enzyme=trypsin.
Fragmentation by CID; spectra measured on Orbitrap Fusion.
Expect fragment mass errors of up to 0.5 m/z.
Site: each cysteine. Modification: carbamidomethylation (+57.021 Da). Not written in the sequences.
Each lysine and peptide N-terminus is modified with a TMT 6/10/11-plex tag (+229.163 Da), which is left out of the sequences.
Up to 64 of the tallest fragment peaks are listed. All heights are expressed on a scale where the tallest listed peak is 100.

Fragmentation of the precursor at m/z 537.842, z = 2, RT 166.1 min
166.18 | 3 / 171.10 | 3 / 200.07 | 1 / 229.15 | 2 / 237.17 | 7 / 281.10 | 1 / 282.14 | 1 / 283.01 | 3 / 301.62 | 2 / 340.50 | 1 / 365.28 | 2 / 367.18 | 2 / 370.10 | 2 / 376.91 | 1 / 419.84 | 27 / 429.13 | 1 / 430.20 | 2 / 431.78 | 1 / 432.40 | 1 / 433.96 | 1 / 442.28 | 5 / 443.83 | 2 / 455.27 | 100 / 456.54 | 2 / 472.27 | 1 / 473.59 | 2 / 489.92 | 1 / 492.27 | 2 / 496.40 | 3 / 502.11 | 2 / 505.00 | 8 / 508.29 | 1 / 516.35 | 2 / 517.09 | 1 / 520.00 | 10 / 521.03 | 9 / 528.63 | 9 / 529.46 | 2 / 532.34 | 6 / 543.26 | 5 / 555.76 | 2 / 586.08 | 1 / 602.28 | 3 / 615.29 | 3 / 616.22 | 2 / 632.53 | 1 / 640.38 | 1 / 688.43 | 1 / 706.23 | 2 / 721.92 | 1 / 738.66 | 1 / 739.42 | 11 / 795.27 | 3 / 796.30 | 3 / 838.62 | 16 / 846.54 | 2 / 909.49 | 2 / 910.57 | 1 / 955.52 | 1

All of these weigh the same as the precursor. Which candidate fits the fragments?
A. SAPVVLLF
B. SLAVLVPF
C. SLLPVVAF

C

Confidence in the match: almost certain, 99%
Fragment matches: y(1) (166.18), y(2) (237.17), precursor-H2O(2+) (528.63), y(5) (532.34), b(3) (543.26), b(5) (739.42), b(6) (838.62), b(7) (909.49), b(7)+i (910.57)